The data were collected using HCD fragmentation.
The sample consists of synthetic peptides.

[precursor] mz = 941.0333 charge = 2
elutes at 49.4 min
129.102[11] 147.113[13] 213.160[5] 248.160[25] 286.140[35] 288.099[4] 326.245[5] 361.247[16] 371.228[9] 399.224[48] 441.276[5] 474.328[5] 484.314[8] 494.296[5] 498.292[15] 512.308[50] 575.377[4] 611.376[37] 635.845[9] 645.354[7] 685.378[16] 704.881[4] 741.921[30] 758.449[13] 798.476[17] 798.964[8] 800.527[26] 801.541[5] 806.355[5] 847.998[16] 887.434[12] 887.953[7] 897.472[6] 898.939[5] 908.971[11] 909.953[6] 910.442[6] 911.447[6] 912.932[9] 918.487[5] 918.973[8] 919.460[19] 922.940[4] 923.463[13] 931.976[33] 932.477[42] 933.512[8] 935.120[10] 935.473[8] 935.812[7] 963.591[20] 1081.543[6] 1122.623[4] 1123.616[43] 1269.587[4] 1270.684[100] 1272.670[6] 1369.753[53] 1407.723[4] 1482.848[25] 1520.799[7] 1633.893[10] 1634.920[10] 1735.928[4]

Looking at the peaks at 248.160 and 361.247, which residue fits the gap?
Gap: 113.087 | Match: leucine or isoleucine (L/I) | Residue mass: 113.084

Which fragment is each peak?
147.11 is y1 +K | 248.16 is y2 +T | 361.25 is y3 +I | 474.33 is y4 +I | 575.38 is y5 +T | 800.53 is y7 +PK | 963.59 is y8 +Y | 1123.62 is y9 +C[Carbamidomethyl] | 1270.68 is y10 +F | 635.85 is y10++ | 1369.75 is y11 +V | 685.38 is y11++ | 1482.85 is y12 +L | 741.92 is y12++ | 798.48 is y13++ +I | 848.00 is y14++ +V | 286.14 is b3 +ADV | 399.22 is b4 +I | 512.31 is b5 +L | 611.38 is b6 +V | 758.45 is b7 +F | 918.49 is b8 +C[Carbamidomethyl] | 1081.54 is b9 +Y | 1407.72 is b12 +PKT | 1520.80 is b13 +I | 1633.89 is b14 +I | 129.10 is y1-H2O | 494.30 is b5-H2O | 371.23 is a4 | 484.31 is a5 | 213.16 is VI internal | 326.25 is VIL internal

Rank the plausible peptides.
ADVILVFC[Carbamidomethyl]YPKTIITK, near certain

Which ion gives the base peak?
The signal at m/z 1270.684 is annotated y10: the last 10 residues (FCYPKTIITK), charge 1+.

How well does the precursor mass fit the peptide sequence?
Calculation gives m/z 941.0313, hence an error of +2.1 ppm.